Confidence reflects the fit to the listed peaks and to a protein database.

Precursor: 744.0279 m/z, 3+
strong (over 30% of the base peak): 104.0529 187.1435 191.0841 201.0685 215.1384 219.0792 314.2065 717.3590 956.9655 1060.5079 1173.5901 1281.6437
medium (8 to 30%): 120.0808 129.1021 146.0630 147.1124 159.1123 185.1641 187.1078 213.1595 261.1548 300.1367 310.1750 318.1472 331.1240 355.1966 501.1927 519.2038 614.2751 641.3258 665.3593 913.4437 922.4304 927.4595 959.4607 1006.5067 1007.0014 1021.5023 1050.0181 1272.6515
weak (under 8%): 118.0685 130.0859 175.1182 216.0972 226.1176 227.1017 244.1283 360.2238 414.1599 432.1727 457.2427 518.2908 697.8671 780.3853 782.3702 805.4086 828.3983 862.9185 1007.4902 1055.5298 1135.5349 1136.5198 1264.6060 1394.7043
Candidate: MSVSTDNTIPEKFDFSAVNK
Conf.: confident, 99%
Other possibilities: none
PTMs: none; Chemical formula: C97H152N24O34S; Calculated monoisotopic mass: 2229.0623 Da; Neutral mass: 2229.062 Da; Order taken from the database: N7-T8, P10-K12, S16-A17
Marked peaks:
mz,ion
104.0529,immonium M
120.0808,immonium F
129.1021,y1-18
130.0859,y1-17
147.1124,y1
159.1123,internal SV-28
187.1078,internal SV
191.0841,a2
201.0685,b2-18
216.0972,internal NT
219.0792,b2
227.1017,internal PE
244.1283,y2-17
261.1548,y2
300.1367,b3-18
318.1472,b3
331.1240,internal TDN
355.1966,internal PEK
360.2238,y3
432.1727,internal TDNT
518.2908,y5
641.3258,y11^2
665.3593,y6
697.8671,y12^2
780.3853,y7
805.4086,y14^2
862.9185,y15^2
913.4437,y16^2
927.4595,y8
956.9655,y17^2
1006.5067,y18^2
1007.0014,y18^2 13C
1050.0181,y19^2
1264.6060,y11-17
1281.6437,y11
Another precursor seems to contribute: TLVLTNQPYFYK, charge 2, m/z 743.90; its peaks: b2 215.1384, y2 310.1750, b3 314.2065, y3 457.2427, y5 717.3590, y7 959.4607, y8 1060.5079, y9 1173.5901, y10 1272.6515

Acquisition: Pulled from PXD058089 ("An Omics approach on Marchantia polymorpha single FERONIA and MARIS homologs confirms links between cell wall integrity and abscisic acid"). Derived from Marchantia polymorpha. Protease: trypsin. Data were collected with HCD fragmentation on Q Exactive Plus.